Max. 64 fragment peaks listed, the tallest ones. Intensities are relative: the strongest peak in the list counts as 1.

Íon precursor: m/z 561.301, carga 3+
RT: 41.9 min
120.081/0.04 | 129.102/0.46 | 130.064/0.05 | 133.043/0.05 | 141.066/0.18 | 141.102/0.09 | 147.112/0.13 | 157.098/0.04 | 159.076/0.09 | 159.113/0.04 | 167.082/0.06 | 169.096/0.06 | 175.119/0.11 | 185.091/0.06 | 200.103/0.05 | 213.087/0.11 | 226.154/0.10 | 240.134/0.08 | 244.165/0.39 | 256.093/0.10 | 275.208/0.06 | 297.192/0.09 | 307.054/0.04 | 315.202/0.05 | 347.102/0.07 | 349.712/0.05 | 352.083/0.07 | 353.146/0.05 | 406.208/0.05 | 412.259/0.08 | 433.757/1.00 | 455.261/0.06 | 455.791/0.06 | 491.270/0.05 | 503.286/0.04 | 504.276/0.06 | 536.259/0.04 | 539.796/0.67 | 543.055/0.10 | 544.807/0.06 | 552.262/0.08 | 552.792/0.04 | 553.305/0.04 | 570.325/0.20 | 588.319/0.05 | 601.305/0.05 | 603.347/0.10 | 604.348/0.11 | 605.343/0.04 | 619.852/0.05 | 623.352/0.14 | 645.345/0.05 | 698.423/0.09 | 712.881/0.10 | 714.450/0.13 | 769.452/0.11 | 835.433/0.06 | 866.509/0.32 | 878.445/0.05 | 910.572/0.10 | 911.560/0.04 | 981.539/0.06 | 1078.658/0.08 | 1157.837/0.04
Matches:
- ASVGEC(cam)PAPVPVKDKK (confidence 90%)
Mods: carbamidomethylation on C6
Monoisotopic mass: 1680.8869 Da
Bonds covered: 8 of 15
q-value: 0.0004
Taxon: Homo sapiens
Observed mass: 1680.881 Da
Order not fixed by the main ion series: A1-S2, G4-E5, P7-A8, P9-V10, P11-D14
Labelled peaks: 129.102 y1-H2O; 141.066 b2-H2O; 147.112 y1; 714.450 y6; 910.572 y8; 712.881 y13++; 159.076 b2; 1078.658 y10; 240.134 b3-H2O; 455.791 y8++; 275.208 y2; 619.852 y11++; 133.043 imm(C(cam))

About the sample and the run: The study covers Homo sapiens and Mus musculus. Protease for the digest: trypsin. Which instrument? Q Exactive.